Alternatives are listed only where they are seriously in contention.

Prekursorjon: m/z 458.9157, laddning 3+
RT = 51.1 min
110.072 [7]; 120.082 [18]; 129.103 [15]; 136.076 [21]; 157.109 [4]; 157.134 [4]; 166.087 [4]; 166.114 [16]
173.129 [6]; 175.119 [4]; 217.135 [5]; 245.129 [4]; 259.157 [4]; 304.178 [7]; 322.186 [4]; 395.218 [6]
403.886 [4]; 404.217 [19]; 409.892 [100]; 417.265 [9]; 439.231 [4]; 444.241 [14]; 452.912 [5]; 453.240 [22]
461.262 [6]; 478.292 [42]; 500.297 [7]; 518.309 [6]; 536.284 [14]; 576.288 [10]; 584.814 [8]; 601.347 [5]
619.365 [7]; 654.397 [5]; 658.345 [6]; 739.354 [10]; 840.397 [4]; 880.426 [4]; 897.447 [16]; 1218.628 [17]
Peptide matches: {"RFLTTYDRRF": "99%"}
Modified residues: none
Mass error: +3.5 ppm
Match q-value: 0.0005
Organism: Homo sapiens
Order not shown by the fragments: Y6-D7
Fragment assignments: 166.087 y1; 322.186 y2; 478.292 y3; 536.284 y8++; 1218.628 y9; 304.178 b2; 417.265 b3; 518.309 b4; 619.365 b5; 897.447 b7; 461.262 y3-NH3; 576.288 y4-NH3; 739.354 y5-NH3; 840.397 y6-NH3; 500.297 b4-H2O; 601.347 b5-H2O; 880.426 b7-NH3; 452.912 prec-H2O+++; 453.240 prec-NH3+++; 120.082 F immonium; 136.076 Y immonium

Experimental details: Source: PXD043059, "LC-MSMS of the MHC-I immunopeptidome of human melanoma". The biological material was derived from Homo sapiens. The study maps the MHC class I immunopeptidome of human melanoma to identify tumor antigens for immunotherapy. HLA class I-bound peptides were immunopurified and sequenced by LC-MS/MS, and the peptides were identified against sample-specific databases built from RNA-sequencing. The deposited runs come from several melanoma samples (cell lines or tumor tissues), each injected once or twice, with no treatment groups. Sample details: extract: MHC class I immunoprecipitated peptides. The peptides were not produced by a protease digestion step. The data come from orbitrap.